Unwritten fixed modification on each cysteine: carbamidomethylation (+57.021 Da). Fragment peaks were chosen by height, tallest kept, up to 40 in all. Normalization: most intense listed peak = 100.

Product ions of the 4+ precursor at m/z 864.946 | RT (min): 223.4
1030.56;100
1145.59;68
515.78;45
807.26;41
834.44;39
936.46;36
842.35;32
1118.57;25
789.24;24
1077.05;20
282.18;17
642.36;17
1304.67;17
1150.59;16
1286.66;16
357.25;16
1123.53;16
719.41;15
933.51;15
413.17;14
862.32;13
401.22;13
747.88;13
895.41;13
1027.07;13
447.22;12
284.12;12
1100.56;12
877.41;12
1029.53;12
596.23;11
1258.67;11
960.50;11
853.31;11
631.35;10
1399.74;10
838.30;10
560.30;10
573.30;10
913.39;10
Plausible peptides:
#1 SVPGFVLQGGGFSAPLAPADEGGSIDPVDTFNPIK, 0.90
Modified residues: none
Elemental formula: C157H238N38O50
Theoretical neutral mass: 3455.7249 Da
Bonds covered: 9 of 34
Neutral mass: 3455.755 Da
What each peak is: internal APL at 282.18; internal PAD at 284.12; y3 at 357.25; internal VPGF at 401.22; internal PADE at 413.17; y9++ at 515.78; y10++ at 573.30; internal PGFVLQ at 642.36; y6 at 719.41; y7 at 834.44; y8 at 933.51; y18++ at 936.46; y9 at 1030.56; y21++ at 1077.05; y10 at 1145.59; y11 at 1258.67; b14 at 1304.67

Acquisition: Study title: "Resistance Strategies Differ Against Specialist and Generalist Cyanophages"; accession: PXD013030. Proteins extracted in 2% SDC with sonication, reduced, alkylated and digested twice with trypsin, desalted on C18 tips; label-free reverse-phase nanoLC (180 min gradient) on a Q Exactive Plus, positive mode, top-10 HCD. The proteins had been digested by trypsin. Peptide fragmentation: HCD.